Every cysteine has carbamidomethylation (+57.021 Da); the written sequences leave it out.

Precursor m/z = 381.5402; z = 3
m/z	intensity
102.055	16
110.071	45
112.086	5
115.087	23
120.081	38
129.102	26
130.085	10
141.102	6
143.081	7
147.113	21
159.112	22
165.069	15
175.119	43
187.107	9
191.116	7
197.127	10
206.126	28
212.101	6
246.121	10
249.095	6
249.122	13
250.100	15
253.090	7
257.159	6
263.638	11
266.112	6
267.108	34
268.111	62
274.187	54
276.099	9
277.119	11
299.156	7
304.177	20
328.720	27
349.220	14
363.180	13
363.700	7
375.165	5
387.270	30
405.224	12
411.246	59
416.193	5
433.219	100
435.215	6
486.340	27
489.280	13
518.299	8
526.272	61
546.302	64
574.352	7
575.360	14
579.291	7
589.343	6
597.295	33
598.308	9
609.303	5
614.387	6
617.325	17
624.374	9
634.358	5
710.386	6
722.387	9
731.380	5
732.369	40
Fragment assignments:
175.12 y1
274.19 y2
411.25 y3
206.13 y3^2
526.27 y4
263.64 y4^2
299.16 y5^2
710.39 y6
304.18 b2
433.22 b3
546.30 b4
732.37 b6
435.22 b7^2
257.16 y2-NH3
416.19 b3-NH3
405.22 a3
249.12 internal-FE-CO
277.12 internal-FE
102.06 imm. E
110.07 imm. H
112.09 imm. R-NH3
120.08 imm. F
Rank 1: RFELADHVR
Probability correct: 99%
PTMs: none | Theoretical neutral mass: 1141.5992 Da | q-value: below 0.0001

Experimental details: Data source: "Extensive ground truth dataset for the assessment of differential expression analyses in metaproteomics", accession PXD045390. The protein sample was treated with trypsin for digestion. MS2 spectra: HCD, acquired on Orbitrap Exploris 480.